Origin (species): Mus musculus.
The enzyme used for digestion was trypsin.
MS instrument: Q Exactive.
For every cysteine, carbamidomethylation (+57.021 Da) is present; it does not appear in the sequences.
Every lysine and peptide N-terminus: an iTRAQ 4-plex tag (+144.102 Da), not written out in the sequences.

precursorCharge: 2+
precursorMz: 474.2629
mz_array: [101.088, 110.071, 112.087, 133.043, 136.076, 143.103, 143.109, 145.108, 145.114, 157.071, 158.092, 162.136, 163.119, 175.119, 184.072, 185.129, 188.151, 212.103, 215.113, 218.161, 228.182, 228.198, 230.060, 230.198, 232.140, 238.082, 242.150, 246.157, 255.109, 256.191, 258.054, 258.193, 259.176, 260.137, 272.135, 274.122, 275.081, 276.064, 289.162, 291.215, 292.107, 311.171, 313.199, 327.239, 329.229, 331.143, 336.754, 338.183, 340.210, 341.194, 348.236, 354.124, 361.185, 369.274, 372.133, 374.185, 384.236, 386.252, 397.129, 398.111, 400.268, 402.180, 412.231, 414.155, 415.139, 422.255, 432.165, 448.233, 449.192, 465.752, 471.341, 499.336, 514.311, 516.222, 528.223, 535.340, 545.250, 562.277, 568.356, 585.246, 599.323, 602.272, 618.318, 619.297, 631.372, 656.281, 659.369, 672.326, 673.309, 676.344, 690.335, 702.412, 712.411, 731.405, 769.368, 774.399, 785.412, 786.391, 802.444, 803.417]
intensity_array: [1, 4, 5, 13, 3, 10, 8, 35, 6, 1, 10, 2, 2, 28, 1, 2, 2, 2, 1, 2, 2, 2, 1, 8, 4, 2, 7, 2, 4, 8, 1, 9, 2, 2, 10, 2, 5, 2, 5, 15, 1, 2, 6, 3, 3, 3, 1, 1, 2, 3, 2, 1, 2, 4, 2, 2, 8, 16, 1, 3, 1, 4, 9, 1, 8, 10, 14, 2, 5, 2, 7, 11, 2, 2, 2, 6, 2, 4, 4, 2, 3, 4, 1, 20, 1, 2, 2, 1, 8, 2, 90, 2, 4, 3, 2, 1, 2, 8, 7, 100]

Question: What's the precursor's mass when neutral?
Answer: Take the m/z, subtract 1.00728, multiply what remains by 2, and you get 946.511 Da.

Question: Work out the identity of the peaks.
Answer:
175.119 y1
289.162 y2
449.192 y3
562.277 y4
619.297 y5
690.335 y6
258.193 b1
329.229 b2
386.252 b3
499.336 b4
659.369 b5
158.092 y1-NH3
272.135 y2-NH3
432.165 y3-NH3
545.250 y4-NH3
602.272 y5-NH3
673.309 y6-NH3
230.198 a1
471.341 a4
631.372 a5
465.752 prec-NH3²⁺
242.150 int AGL
331.143 int GLC
402.180 int AGLC
112.087 R-NH3 immonium
133.043 C(cam) immonium
145.108 whole tag

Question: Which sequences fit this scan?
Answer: IAGLCNR
Match confidence: 0.99
Runners-up: none

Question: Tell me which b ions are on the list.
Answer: b1, b2, b3, b4 and b5.